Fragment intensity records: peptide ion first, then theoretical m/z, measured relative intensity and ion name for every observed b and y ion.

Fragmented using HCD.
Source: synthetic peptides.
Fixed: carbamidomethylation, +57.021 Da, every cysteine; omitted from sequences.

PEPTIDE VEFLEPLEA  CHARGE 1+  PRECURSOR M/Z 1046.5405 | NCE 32
219.098	16	y2
229.118	61	b2
332.182	14	y3
376.187	73	b3
429.234	100	y4
489.271	15	b4
558.277	4	y5
618.313	6	b5
715.366	5	b6
828.450	1	b7

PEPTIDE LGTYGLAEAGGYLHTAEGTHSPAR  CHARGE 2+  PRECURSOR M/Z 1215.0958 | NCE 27
725.369	100	y7
1026.496	100	y10
1163.555	100	y11
1553.745	100	y15

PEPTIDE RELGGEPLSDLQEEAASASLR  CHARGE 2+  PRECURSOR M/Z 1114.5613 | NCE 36
175.119	62	y1
286.151	12	b2
288.203	4	y2
375.235	8	y3
399.235	8	b3
446.272	8	y4
456.257	4	b4
513.278	8	b5
527.762	8	b10^2
533.304	8	y5
604.341	8	y6
642.321	83	b6
675.378	38	y7
712.854	12	b13^2
777.376	4	b14^2
804.421	25	y8
852.457	12	b8
933.464	8	y9
939.489	8	b9
1054.516	100	b10
1061.522	8	y10
1167.600	17	b11
1174.606	88	y11
1289.633	8	y12
1295.659	8	b12
1376.665	8	y13
1424.702	8	b13
1553.744	12	b14
1586.802	42	y15
1942.972	4	y19

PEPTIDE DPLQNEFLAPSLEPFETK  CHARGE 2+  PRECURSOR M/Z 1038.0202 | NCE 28
147.113	4	y1
213.087	7	b2
248.160	8	y2
326.171	13	b3
377.203	2	y3
454.230	23	b4
524.271	2	y4
568.273	10	b5
621.324	52	y5
697.315	22	b6
750.367	9	y6
844.384	18	b7
863.451	4	y7
875.438	2	y15^2
950.483	4	y8
957.468	20	b8
980.507	4	y17^2
1028.505	44	b9
1047.536	100	y9
1118.573	51	y10
1231.657	20	y11
1378.725	12	y12
1454.716	2	b13
1507.768	2	y13

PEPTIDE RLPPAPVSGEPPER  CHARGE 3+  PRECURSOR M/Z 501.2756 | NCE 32
175.119	11	y1
184.126	4	b3^2
232.653	5	b4^2
249.637	11	y4^2
268.171	2	b5^2
270.192	7	b2
304.162	2	y2
316.698	8	b6^2
367.245	3	b3
401.214	5	y3
484.246	4	y9^2
498.267	54	y4
535.335	100	b5
616.817	1	y12^2
627.310	3	y5
684.331	15	y6
731.456	8	b7
771.363	49	y7
818.488	2	b8
870.432	9	y8
875.510	3	b9
967.484	4	y9
1004.552	2	b10

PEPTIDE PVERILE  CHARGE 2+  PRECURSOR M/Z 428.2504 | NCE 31
148.060	10	y1
197.128	8	b2
241.640	15	b4^2
261.145	3	y2
298.182	11	b5^2
354.724	3	b6^2
482.272	13	b4
530.330	12	y4
595.356	10	b5
659.372	82	y5
708.440	5	b6
758.441	100	y6

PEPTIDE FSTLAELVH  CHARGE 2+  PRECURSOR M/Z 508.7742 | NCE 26
156.077	26	y1
235.108	32	b2
255.145	10	y2
336.155	9	b3
341.200	9	y6^2
368.229	8	y3
391.724	11	y7^2
435.240	2	y8^2
449.239	3	b4
497.272	24	y4
520.277	2	b5
568.309	100	y5
681.393	49	y6
782.441	65	y7
869.473	31	y8

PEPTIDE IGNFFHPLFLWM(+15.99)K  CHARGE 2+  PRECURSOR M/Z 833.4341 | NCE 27
147.113	15	y1
285.156	21	b3
294.148	36	y2
432.224	12	b4
480.228	30	y3
544.292	6	y8^2
579.293	18	b5
593.312	15	y4
686.864	9	b11^2
691.360	15	y10^2
716.352	94	b6
740.380	18	y5
748.381	21	y11^2
760.381	9	b12^2
776.892	30	y12^2
926.488	15	b8
950.517	100	y7
1073.557	27	b9
1087.576	45	y8
1186.641	52	b10
1234.644	24	y9
1372.720	33	b11
1519.755	9	b12

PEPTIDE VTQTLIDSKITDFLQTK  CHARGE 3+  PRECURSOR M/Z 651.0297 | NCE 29
147.113	17	y1
201.123	47	b2
248.160	20	y2
329.182	4	b3
376.219	11	y3
430.230	11	b4
489.303	9	y4
543.314	6	b5
547.316	8	y9^2
590.832	40	y10^2
636.372	34	y5
648.346	32	y11^2
704.888	55	y12^2
751.398	18	y6
761.430	40	y13^2
811.954	100	y14^2
852.446	55	y7
858.457	11	b8
875.983	75	y15^2
926.507	53	y16^2
965.530	38	y8
1093.625	7	y9
1180.657	12	y10
1295.684	18	y11
1408.768	10	y12

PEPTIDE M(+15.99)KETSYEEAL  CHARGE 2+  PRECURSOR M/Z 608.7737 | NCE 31
132.102	100	y1
203.139	95	y2
276.138	20	b2
405.180	25	b3
443.187	52	b7^2
506.228	26	b4
507.708	46	b8^2
593.260	27	b5
756.323	79	b6
885.366	99	b7
1014.408	79	b8
1085.446	20	b9

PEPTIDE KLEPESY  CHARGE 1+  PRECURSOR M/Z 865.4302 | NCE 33
182.081	10	y1
242.186	6	b2
269.113	18	y2
371.229	45	b3
398.156	6	y3
468.282	3	b4
495.209	100	y4
597.324	12	b5
624.251	9	y5
684.356	9	b6